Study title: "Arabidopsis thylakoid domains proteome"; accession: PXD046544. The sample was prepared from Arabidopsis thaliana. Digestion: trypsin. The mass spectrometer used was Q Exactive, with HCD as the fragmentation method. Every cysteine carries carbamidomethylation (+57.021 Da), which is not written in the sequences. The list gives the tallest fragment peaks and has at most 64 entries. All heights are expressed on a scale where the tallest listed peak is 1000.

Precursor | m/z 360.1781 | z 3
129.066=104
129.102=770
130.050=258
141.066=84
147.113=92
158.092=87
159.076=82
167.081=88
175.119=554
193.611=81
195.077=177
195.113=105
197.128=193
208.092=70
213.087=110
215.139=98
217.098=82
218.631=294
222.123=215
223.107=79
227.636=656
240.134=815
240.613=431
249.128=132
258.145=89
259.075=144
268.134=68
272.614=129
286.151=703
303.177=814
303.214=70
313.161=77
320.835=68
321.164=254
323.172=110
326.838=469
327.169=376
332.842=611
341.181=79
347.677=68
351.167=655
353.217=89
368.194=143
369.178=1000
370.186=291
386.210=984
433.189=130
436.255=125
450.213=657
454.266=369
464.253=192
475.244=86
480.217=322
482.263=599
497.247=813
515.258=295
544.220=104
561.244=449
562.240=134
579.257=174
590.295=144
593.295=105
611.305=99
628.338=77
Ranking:
#1 EKEIEM(+15.99)QR [0.99]
Mods: oxidation on M6
Monoisotopic mass: 1077.5125 Da
Explained intensity: 38%
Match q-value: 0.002
Residues whose order the peaks leave open: E3-I4
What each peak is: y1-17 at 158.092 | y1 at 175.119 | y3-17^2+ at 217.098 | b2-18 at 240.134 | b2 at 258.145 | y2-17 at 286.151 | y2 at 303.177 | b3-18 at 369.178 | y3-17 at 433.189 | y3 at 450.213 | y7^2+ at 475.244 | b4-18 at 482.263 | y4-64 at 515.258 | y4-18 at 561.244 | y4 at 579.257 | b5-18 at 611.305 | y5-64 at 628.338